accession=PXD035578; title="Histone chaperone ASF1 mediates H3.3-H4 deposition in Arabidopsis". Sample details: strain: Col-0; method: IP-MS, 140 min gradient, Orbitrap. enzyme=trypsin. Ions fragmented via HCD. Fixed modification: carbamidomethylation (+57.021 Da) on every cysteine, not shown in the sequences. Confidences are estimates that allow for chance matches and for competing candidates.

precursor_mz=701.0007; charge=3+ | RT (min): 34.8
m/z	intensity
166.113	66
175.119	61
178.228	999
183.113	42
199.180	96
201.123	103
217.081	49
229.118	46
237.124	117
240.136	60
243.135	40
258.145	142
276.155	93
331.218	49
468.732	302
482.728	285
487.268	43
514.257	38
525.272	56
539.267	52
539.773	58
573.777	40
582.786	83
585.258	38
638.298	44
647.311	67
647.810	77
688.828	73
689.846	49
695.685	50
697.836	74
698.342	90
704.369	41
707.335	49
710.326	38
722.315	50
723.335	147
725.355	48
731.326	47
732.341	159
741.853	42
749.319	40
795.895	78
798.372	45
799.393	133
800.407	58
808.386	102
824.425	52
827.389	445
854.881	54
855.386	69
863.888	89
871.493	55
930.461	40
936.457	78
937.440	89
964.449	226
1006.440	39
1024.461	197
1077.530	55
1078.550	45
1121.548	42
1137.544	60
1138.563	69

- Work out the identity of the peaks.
  m/z 276.155: y2+
m/z 707.335: y6+
m/z 808.386: y7+
m/z 1024.461: y9+
m/z 1137.544: y10+
m/z 243.135: b2+
m/z 514.257: b4+
m/z 698.342: b6+
m/z 827.389: b7+
m/z 964.449: b8+
m/z 482.728: b8++
m/z 1077.530: b9+
m/z 539.267: b9++
m/z 582.786: b10++
m/z 647.311: b11++
m/z 697.836: b12++
m/z 863.888: b15++
m/z 258.145: y2-H2O+
m/z 1006.440: y9-H2O+
m/z 573.777: b10-H2O++
m/z 638.298: b11-H2O++
m/z 688.828: b12-H2O++
m/z 732.341: b13-H2O++
m/z 854.881: b15-H2O++
m/z 799.393: a7+
m/z 936.457: a8+
m/z 183.113: LS-H2O internal
m/z 201.123: LS internal
m/z 217.081: SE internal
m/z 229.118: VE internal
m/z 539.773: b9++ M+1
m/z 647.810: b11++ M+1
m/z 855.386: b15-H2O++ M+1

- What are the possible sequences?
  LEDRPSEHLSETSMNVEK 99%

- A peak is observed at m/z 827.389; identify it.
  At m/z 827.389: b7+, corresponding to the first 7 residues (LEDRPSE), charge 1+.